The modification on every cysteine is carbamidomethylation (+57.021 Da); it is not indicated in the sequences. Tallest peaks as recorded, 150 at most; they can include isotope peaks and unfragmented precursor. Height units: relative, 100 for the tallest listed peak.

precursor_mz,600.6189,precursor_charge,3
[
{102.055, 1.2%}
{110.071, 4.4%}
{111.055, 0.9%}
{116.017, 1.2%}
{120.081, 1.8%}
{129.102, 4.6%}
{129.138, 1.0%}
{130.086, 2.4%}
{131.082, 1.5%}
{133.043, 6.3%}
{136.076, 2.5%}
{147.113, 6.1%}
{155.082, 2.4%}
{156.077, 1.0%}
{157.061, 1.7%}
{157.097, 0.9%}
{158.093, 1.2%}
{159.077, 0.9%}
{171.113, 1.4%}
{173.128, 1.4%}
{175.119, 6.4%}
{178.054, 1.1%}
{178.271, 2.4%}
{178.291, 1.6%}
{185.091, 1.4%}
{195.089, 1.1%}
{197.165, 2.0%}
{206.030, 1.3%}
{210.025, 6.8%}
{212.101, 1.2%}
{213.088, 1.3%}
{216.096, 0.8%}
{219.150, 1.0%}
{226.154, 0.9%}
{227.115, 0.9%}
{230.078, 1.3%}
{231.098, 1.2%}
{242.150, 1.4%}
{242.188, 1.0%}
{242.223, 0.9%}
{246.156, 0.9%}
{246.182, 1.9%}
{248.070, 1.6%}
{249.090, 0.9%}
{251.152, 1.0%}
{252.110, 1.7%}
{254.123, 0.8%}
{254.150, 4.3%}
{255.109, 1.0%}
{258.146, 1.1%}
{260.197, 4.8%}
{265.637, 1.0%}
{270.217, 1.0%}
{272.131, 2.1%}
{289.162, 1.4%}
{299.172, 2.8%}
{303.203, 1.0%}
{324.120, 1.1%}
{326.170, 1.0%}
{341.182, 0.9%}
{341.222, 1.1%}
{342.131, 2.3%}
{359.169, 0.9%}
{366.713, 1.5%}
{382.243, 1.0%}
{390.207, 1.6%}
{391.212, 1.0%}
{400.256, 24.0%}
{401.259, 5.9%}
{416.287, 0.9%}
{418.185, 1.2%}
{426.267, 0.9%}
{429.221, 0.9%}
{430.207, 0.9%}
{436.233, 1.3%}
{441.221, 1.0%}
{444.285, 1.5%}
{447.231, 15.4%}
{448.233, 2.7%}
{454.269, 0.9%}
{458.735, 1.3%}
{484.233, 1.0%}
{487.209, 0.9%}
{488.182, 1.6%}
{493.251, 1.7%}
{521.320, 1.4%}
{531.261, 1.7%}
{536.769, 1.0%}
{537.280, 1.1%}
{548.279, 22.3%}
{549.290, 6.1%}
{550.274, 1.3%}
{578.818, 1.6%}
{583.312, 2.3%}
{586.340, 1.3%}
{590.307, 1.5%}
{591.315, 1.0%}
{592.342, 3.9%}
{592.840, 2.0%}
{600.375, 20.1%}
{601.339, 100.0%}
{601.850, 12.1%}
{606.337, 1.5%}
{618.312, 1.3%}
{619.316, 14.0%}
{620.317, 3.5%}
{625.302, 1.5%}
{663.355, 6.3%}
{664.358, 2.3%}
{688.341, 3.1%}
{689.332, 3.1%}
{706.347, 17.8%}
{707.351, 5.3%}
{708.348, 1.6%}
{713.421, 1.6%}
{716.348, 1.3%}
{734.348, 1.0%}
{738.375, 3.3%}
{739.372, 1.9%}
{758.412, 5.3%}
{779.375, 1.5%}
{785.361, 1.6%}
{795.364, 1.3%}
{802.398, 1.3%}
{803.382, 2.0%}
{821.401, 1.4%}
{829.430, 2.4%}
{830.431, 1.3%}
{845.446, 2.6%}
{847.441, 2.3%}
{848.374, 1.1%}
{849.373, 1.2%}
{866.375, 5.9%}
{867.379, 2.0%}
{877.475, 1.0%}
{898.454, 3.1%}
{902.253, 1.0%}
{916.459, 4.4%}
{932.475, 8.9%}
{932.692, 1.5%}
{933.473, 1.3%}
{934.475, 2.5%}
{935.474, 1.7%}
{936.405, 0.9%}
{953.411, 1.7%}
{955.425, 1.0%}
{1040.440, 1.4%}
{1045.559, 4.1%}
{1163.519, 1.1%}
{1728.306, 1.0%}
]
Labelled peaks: [(175.119, "y1 +R"), (289.162, "y2 +N"), (390.207, "y3 +T"), (447.231, "y4 +G"), (548.279, "y5 +T"), (619.316, "y6 +A"), (706.347, "y7 +S"), (866.375, "y8 +C"), (953.411, "y9 +S"), (1040.440, "y10 +S"), (171.113, "b2 +LG"), (299.172, "b3 +Q"), (606.337, "b6 +LHG"), (663.355, "b7 +G"), (847.441, "b9 +PS"), (934.475, "b10 +S"), (158.093, "y1-NH3"), (429.221, "y4-H2O"), (430.207, "y4-NH3"), (265.637, "y5-H2O^2+"), (688.341, "y7-H2O"), (848.374, "y8-H2O"), (829.430, "b9-H2O"), (916.459, "b10-H2O"), (458.735, "b10-H2O^2+"), (1163.519, "b12-H2O"), (131.082, "internal-SA-CO"), (155.082, "internal-GP"), (157.097, "internal-PS-CO"), (159.077, "internal-SA"), (185.091, "internal-PS"), (195.089, "internal-HG"), (212.101, "internal-GGP"), (216.096, "internal-TN"), (242.150, "internal-QL"), (248.070, "internal-SC"), (251.152, "internal-LH"), (252.110, "internal-HGG"), (436.233, "internal-GQLH"), (110.071, "immonium H"), (133.043, "immonium C(cam)"), (448.233, "y4 M+1"), (620.317, "y6 M+1"), (664.358, "b7 M+1"), (707.351, "y7 M+1"), (708.348, "y7 M+2"), (830.431, "b9-H2O M+1"), (867.379, "y8 M+1"), (935.474, "b10 M+1")]
Best match: LGQLHGGPSSCSATGTNR, probability 99%
Theoretical neutral mass: 1798.8380 Da | Precursor mass error: -1.8 ppm | Matched intensity: 34% | Bond coverage: 14 of 17 | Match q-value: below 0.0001 | Protein's organism: Achromobacter lyticus | Measured neutral mass: 1798.835 Da | Peptide ends: one end was not made by the enzyme

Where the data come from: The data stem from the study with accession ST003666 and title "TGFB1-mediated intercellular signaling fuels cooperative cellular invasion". Sample origin: Homo sapiens. The enzyme used for digestion was trypsin. Fragmentation was carried out by HCD, with Thermo Orbitrap Fusion Lumos Tribrid as the instrument.